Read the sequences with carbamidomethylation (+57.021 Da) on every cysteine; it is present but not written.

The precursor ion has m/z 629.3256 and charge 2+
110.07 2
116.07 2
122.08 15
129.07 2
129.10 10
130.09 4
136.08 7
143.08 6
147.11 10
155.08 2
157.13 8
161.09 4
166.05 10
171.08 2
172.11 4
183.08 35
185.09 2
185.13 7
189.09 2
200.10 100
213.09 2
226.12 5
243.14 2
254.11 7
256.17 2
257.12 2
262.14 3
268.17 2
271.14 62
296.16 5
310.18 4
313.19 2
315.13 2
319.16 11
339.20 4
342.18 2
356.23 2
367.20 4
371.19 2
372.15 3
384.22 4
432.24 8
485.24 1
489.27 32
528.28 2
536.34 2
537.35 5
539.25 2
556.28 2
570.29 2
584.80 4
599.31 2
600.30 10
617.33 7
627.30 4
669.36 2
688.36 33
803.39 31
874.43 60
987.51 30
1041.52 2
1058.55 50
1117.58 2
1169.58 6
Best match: AQALADAQGLGDK, 99%
Modifications: none
Calculated mass: 1256.6361 Da
Explained intensity: 85%
Backbone bonds with an ion: 11 of 12
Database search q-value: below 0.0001
Order not fixed by the main ion series: A1-Q2
Peak identities: y1 = 147.11; y2 = 262.14; y3 = 319.16; y4 = 432.24; y5 = 489.27; y6 = 617.33; y7 = 688.36; y8 = 803.39; y9 = 874.43; y10 = 987.51; y11 = 1058.55; b2 = 200.10; b3 = 271.14; b4 = 384.22; b6 = 570.29; y1-H2O = 129.10; y1-NH3 = 130.09; y6-H2O = 599.31; y6-NH3 = 600.30; y11-NH3 = 1041.52; y12-NH3 = 1169.58; y12-H2O^2 = 584.80; b2-NH3 = 183.08; b3-NH3 = 254.11; b4-NH3 = 367.20; a2 = 172.11; a3 = 243.14; a4 = 356.23; internal-AL-CO = 157.13; internal-AL = 185.13; internal-ALA = 256.17; internal-AQG = 257.12; internal-QAL = 313.19; internal-DAQ = 315.13; internal-ALAD = 371.19; internal-DAQG = 372.15

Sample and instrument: The specimen is from Solanum lycopersicum. The digest was prepared with trypsin. Spectra from Q Exactive.